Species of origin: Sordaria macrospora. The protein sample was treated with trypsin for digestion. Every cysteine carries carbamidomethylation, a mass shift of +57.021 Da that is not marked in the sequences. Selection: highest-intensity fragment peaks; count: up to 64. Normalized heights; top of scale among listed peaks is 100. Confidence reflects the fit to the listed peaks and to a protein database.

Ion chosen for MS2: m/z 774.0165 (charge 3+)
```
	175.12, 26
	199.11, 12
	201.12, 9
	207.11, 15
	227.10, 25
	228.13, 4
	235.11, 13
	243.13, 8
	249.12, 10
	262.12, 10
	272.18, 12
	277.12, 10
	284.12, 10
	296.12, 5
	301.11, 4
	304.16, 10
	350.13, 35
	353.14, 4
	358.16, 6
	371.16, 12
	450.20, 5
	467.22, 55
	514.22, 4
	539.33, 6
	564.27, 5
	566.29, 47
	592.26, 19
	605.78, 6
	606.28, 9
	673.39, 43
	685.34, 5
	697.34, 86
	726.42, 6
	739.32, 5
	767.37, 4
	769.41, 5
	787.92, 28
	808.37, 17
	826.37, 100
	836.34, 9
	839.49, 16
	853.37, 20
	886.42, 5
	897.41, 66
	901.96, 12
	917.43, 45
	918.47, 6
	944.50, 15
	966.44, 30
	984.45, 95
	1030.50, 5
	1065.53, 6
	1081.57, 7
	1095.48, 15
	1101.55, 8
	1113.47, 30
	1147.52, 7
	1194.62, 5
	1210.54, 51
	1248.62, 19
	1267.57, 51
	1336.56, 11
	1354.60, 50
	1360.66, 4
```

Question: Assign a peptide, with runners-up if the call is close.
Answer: YADLEFNISGPESAEMVYER (secure)

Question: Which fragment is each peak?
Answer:
mz,ion
175.12,y1 +R
304.16,y2 +E
467.22,y3 +Y
566.29,y4 +V
697.34,y5 +M
826.37,y6 +E
897.41,y7 +A
984.45,y8 +S
1113.47,y9 +E
1210.54,y10 +P
605.78,y10(2+)
1267.57,y11 +G
1354.60,y12 +S
235.11,b2 +YA
350.13,b3 +D
592.26,b5 +LE
739.32,b6 +F
853.37,b7 +N
450.20,y3-NH3
808.37,y6-H2O
1095.48,y9-H2O
836.34,b7-NH3
207.11,a2
564.27,a5
199.11,internal PE-CO
201.12,internal IS
227.10,internal PE
228.13,internal NI
243.13,internal LE
249.12,internal EF-CO
262.12,internal FN
277.12,internal EF
284.12,internal GPE
358.16,internal DLE
371.16,internal SGPE

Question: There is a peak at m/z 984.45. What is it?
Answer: The signal at m/z 984.45 corresponds to y8, namely the last 8 residues (SAEMVYER), charge 1+.

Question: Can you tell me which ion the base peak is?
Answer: Identity of m/z 826.37: y6 - the last 6 residues (EMVYER), charge 1+.

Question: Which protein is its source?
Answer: Pre-mRNA-processing factor 39 (SMACR_04574, A0A8S9A5R6), residues 81 to 100.

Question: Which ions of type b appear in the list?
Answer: b2, b3, b5, b6 and b7.